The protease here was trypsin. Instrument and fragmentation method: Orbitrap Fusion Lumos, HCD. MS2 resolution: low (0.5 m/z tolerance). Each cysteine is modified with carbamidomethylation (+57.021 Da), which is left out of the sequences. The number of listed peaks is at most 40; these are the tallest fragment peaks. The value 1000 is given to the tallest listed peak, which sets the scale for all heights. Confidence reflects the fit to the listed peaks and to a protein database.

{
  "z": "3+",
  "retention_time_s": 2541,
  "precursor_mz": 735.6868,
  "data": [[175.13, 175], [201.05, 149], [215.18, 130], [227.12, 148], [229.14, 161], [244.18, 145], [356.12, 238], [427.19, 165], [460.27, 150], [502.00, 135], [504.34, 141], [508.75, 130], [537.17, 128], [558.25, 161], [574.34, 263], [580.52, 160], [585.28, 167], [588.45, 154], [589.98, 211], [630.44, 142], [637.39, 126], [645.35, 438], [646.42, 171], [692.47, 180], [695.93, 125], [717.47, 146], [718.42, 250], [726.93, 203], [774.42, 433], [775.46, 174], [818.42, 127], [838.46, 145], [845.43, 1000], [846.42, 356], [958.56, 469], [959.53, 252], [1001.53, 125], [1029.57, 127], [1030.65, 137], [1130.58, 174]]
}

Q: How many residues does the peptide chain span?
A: Residues: 20.

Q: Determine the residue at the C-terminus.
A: R (arginine).

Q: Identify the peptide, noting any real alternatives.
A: LDYPEEAWATAIAEANAVDR
How sure: secure, 99%

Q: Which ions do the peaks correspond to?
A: {"845.43": "y8", "958.56": "y9", "645.35": "y6", "774.42": "y7", "846.42": "y8 13C", "574.34": "y5", "959.53": "y9 13C", "175.13": "y1", "775.46": "y7 13C", "1130.58": "y11", "646.42": "y6 13C", "229.14": "b2", "460.27": "y4", "201.05": "a2", "818.42": "b7", "1029.57": "y10"}

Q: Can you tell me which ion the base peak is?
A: That peak, m/z 845.43, is y8: the last 8 residues (AEANAVDR), charge 1+.

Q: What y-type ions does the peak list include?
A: y1, y4, y5, y6, y7, y8, y9, y10 and y11.

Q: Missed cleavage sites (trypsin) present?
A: Missed sites: 0.